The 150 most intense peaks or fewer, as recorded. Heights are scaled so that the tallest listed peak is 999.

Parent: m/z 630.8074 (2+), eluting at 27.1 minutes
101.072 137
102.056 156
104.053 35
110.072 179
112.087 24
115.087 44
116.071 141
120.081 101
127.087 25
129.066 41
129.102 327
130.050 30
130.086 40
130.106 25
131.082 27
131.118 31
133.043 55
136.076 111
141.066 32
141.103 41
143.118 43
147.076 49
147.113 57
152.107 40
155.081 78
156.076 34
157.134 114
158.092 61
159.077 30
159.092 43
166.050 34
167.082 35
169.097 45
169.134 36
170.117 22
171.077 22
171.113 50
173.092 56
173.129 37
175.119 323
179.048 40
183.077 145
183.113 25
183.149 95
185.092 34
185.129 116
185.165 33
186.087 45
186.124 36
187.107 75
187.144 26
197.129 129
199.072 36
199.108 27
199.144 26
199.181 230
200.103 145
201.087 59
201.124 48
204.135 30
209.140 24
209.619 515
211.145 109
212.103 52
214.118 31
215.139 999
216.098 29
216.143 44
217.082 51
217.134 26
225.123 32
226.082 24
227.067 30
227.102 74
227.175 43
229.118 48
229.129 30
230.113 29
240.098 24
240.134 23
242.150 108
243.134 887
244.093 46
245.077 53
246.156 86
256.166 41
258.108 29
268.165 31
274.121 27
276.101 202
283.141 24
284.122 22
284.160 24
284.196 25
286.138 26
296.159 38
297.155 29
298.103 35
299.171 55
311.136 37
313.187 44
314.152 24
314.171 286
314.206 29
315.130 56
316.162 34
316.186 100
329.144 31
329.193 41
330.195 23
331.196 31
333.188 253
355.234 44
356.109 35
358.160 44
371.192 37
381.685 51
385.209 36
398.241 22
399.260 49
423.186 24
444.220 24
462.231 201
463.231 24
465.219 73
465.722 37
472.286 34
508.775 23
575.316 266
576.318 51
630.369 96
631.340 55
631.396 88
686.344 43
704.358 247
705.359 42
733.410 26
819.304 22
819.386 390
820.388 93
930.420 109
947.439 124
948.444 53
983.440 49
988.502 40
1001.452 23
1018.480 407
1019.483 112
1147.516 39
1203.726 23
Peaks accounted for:
- 101.072: imm Q
- 102.056: imm E
- 112.087: imm R-NH3
- 131.082: internal SA-CO
- 141.066: internal SA-H2O
- 158.092: y1-NH3
- 159.077: internal SA
- 173.092: internal EA-CO
- 175.119: y1
- 183.077: internal EA-H2O
- 199.072: internal ES-H2O
- 200.103: internal AQ
- 201.087: internal EA
- 215.139: a2
- 216.098: internal QD-CO
- 216.143: a2 13C
- 217.082: internal ES
- 225.123: b2-H2O
- 227.067: internal DE-H2O
- 229.129: y2-NH3
- 243.134: b2
- 244.093: internal QD
- 245.077: internal DE
- 246.156: y2
- 296.159: b3-H2O
- 311.136: internal EAQ-H2O
- 314.171: b3
- 315.130: internal AQD
- 316.162: y3-NH3
- 329.144: internal EAQ
- 333.188: y3
- 358.160: internal DEL
- 444.220: y4-H2O
- 462.231: y4
- 463.231: y4 13C
- 465.219: y8-H2O²⁺
- 465.722: y8-H2O²⁺ 13C
- 575.316: y5
- 576.318: y5 13C
- 686.344: y6-H2O
- 704.358: y6
- 705.359: y6 13C
- 819.386: y7
- 820.388: y7 13C
- 930.420: y8-NH3
- 947.439: y8
- 948.444: y8 13C
- 1001.452: y9-NH3
- 1018.480: y9
- 1019.483: y9 13C
- 1147.516: y10
Putative peptide: LEAQDELESAR
Confidence: 99%
Alternative assignments: n/a
PTMs: none
Elemental formula: C51H85N15O22
Matched intensity: 54%
Bond coverage: 10 of 10
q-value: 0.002
Specificity: one end was not made by the enzyme
Stretches of unproven order: none

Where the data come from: The origin of the sample is Macrostomum lignano. The sample: strain: DV1. The peptides result from digestion with trypsin. Instrument = Q Exactive; fragmentation = HCD.